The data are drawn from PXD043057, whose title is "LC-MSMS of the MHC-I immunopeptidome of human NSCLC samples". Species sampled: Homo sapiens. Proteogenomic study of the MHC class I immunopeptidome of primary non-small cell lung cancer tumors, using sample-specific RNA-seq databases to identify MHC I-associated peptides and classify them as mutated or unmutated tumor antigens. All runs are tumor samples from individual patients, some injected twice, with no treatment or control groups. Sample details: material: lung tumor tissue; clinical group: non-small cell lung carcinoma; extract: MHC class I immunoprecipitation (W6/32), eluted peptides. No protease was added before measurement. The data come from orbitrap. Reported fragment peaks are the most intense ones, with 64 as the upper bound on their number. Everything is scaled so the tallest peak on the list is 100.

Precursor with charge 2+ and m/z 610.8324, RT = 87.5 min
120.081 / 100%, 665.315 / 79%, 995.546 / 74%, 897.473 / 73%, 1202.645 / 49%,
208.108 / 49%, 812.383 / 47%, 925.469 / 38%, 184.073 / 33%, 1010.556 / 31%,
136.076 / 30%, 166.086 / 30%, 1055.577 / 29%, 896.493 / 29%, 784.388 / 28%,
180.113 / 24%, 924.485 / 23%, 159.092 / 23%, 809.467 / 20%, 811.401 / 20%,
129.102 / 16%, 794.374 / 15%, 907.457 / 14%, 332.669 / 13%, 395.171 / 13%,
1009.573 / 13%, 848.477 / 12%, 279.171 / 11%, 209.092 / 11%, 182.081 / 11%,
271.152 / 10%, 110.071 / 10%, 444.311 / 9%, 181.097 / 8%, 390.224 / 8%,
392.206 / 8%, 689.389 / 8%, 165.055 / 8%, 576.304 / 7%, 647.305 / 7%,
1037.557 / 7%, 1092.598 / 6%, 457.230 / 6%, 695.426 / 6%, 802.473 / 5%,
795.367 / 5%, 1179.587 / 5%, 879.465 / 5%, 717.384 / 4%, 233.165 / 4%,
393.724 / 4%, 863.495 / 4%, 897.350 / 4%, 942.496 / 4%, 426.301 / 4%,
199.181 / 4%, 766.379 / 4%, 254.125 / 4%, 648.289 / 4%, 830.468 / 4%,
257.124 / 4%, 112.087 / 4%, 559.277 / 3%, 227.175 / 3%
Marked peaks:
166.086 → y1+ +F
279.171 → y2+ +L
695.426 → y5+ +RFL
809.467 → y6+ +N
995.546 → y7+ +W
1092.598 → y8+ +P
942.496 → b7+
1055.577 → b8+ +L
208.108 → b2-H2O+
209.092 → b2-NH3+
395.171 → b3-NH3+
665.315 → b5-NH3+
332.669 → b5-H2O++
811.401 → b6-H2O+
812.383 → b6-NH3+
924.485 → b7-H2O+
925.469 → b7-NH3+
199.181 → internal-LL-CO
227.175 → internal-LL
271.152 → internal-NR
457.230 → internal-WNR
112.087 → R-NH3 immonium
120.081 → F immonium
159.092 → W immonium
Leading candidate: QPWNRFLLF (almost certain)
Modifications: none
Molecular formula: C61H85N15O12
Calculated mass: 1219.6502 Da
Error: +0.0 ppm
Protein: Meiosis inhibitor protein 1 (MEI1, Q5TIA1)
Residues the ladder does not order: R5-L7